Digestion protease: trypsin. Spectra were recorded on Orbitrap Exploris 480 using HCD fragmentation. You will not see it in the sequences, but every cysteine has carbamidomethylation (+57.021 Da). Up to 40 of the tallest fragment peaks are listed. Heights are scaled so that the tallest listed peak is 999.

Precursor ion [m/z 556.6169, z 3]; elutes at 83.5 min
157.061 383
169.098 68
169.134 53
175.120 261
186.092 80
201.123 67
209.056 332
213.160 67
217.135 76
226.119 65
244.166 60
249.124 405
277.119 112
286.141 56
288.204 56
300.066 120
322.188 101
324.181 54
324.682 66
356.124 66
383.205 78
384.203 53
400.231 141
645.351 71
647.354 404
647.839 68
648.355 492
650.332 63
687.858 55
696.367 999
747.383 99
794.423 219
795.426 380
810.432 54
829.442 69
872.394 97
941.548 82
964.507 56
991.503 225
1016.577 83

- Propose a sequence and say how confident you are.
  FEPFRPFPSYPQR
How sure: 0.99
Other possibilities: none close

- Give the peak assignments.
  175.120 (y1), 249.124 (a2), 277.119 (b2), 383.205 (y3-NH3), 400.231 (y3), 645.351 (int(PFRPF)), 647.839 (y10 2+), 650.332 (y5), 687.858 (y11-NH3 2+), 696.367 (y11 2+), 747.383 (y6), 991.503 (y8)

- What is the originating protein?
  Uncharacterized protein (A0A8R2AS13), residues 107 to 119; number of other genes with the same peptide: 2.

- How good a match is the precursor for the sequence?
  m/z calculated: 556.6158. Resulting error: +2.0 ppm.

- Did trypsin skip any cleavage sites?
  It has none.

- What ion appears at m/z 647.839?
  That's y10 2+ at m/z 647.839, in other words the last 10 residues (FRPFPSYPQR), charge 2+.